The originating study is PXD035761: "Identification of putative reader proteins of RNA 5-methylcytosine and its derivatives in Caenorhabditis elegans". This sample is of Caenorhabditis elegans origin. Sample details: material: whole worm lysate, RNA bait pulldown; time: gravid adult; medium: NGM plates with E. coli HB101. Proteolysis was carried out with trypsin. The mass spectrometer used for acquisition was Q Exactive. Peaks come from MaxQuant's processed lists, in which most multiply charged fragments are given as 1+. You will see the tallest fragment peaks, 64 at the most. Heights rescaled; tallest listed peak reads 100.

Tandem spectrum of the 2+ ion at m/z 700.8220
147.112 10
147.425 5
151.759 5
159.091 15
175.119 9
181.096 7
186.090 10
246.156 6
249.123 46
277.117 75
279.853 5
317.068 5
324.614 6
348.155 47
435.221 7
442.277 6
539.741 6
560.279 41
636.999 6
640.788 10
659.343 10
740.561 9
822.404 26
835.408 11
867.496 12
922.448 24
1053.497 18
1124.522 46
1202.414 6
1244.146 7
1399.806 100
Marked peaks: 147.112 -> y1 +K | 435.221 -> y4 +SSN | 835.408 -> y8 | 922.448 -> y9 +S | 1053.497 -> y10 +M | 1124.522 -> y11 +A | 277.117 -> b2 +FE | 348.155 -> b3 +A | 249.123 -> a2
Putative peptide: FEAMSSEAISSNK
Conf.: 0.99
Modified residues: none
Elemental formula: C58H93N15O23S
Calculated monoisotopic mass: 1399.6289 Da
Error: +0.4 ppm
Explained intensity: 48%
Bond coverage: 6 of 12
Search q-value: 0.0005
From protein: Protein mel-28 (mel-28, Q18508)
Position in protein: 896-908
Organism: Caenorhabditis elegans
Neutral mass: 1399.629 Da
Order taken from the database: F1-E2, S6-I9, S10-N12